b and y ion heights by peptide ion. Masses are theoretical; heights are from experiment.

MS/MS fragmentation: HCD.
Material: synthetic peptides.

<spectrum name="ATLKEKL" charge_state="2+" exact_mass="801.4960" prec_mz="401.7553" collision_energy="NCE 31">
<m_z>132.102 173.092 259.171 260.197 315.713 336.208 366.237 389.239 414.271 517.334 543.314 630.419 671.409 731.466</m_z>
<intensity>30.0 41.0 3.0 50.0 22.0 2.0 41.0 39.0 4.0 100.0 20.0 64.0 7.0 18.0</intensity>
<ann>"y1" "b2" "y4²⁺" "y2" "y5²⁺" "b6²⁺" "y6²⁺" "y3" "b4" "y4" "b5" "y5" "b6" "y6"</ann>
</spectrum>

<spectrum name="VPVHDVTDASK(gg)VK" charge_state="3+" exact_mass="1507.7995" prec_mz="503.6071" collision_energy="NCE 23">
<m_z>147.113 197.128 246.181 274.645 288.179 323.698 324.179 374.703 381.211 431.735 432.217 467.735 488.319 511.251 548.283 575.351 607.312 632.320 646.388 647.351 656.846 681.854 705.373 748.399 761.415 862.463 863.426 934.463</m_z>
<intensity>7.0 4.0 13.0 4.0 8.0 15.0 13.0 18.0 12.0 13.0 37.0 15.0 14.0 3.0 12.0 55.0 6.0 11.0 26.0 21.0 20.0 7.0 100.0 9.0 37.0 16.0 22.0 7.0</intensity>
<ann>"y1" "b2" "y2" "b5²⁺" "y4²⁺" "y5²⁺" "b6²⁺" "b7²⁺" "y6²⁺" "y7²⁺" "b8²⁺" "b9²⁺" "y3" "b10²⁺" "b5" "y4" "y10²⁺" "b11²⁺" "y5" "b6" "y11²⁺" "b12²⁺" "y12²⁺" "b7" "y6" "y7" "b8" "b9"</ann>
</spectrum>

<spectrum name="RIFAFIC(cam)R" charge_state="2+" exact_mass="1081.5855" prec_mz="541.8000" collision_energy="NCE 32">
<m_z>175.119 270.192 335.150 374.729 417.261 448.234 488.298 595.302 635.366 666.339 748.450 813.408 908.481 926.492</m_z>
<intensity>90.0 9.0 11.0 2.0 3.0 7.0 27.0 17.0 84.0 26.0 88.0 85.0 39.0 100.0</intensity>
<ann>"y1" "b2" "y2" "b6²⁺" "b3" "y3" "b4" "y4" "b5" "y5" "b6" "y6" "b7" "y7"</ann>
</spectrum>

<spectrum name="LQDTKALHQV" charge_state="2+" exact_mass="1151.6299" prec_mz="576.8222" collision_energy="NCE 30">
<m_z>118.086 242.150 246.145 357.177 383.204 454.253 456.251 458.225 496.288 518.283 520.280 567.325 657.357 695.420 770.441 796.468 907.500 911.495</m_z>
<intensity>8.0 82.0 41.0 27.0 38.0 17.0 18.0 8.0 10.0 71.0 46.0 28.0 11.0 17.0 16.0 34.0 59.0 100.0</intensity>
<ann>"y1" "b2" "y2" "b3" "y3" "b8²⁺" "y8²⁺" "b4" "y4" "b9²⁺" "y9²⁺" "y5" "b6" "y6" "b7" "y7" "b8" "y8"</ann>
</spectrum>

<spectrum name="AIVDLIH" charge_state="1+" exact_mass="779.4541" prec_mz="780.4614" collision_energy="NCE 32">
<m_z>156.077 185.128 269.161 284.197 382.245 399.224 497.272 512.308 596.340 625.392</m_z>
<intensity>78.0 32.0 41.0 8.0 10.0 100.0 12.0 55.0 8.0 7.0</intensity>
<ann>"y1" "b2" "y2" "b3" "y3" "b4" "y4" "b5" "y5" "b6"</ann>
</spectrum>

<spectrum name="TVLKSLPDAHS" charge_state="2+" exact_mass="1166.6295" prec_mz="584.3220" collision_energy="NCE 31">
<m_z>106.050 201.123 243.109 314.146 314.207 427.722 429.173 442.302 484.264 526.226 529.334 531.801 533.798 639.310 642.419 726.342 854.437 925.535 967.521</m_z>
<intensity>8.0 100.0 44.0 52.0 19.0 29.0 3.0 11.0 54.0 73.0 13.0 30.0 6.0 23.0 19.0 95.0 51.0 35.0 43.0</intensity>
<ann>"y1" "b2" "y2" "y3" "b3" "y8²⁺" "y4" "b4" "y9²⁺" "y5" "b5" "b10²⁺" "y10²⁺" "y6" "b6" "y7" "y8" "b9" "y9"</ann>
</spectrum>

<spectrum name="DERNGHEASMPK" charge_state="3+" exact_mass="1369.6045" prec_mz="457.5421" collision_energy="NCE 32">
<m_z>147.113 244.166 245.077 355.154 375.206 400.192 419.676 455.194 462.238 485.724 498.710 533.275 564.230 572.242 612.757 662.318 709.301 838.344 996.413</m_z>
<intensity>21.5 83.5 2.5 39.2 5.1 3.8 55.7 60.7 10.1 2.5 100.0 21.5 8.9 20.3 2.5 26.6 15.2 5.1 5.1</intensity>
<ann>"y1" "y2" "b2" "b6²⁺" "y3" "y7²⁺" "b7²⁺" "b8²⁺" "y4" "y9²⁺" "b9²⁺" "y5" "b10²⁺" "b5" "b11²⁺" "y6" "b6" "b7" "b9"</ann>
</spectrum>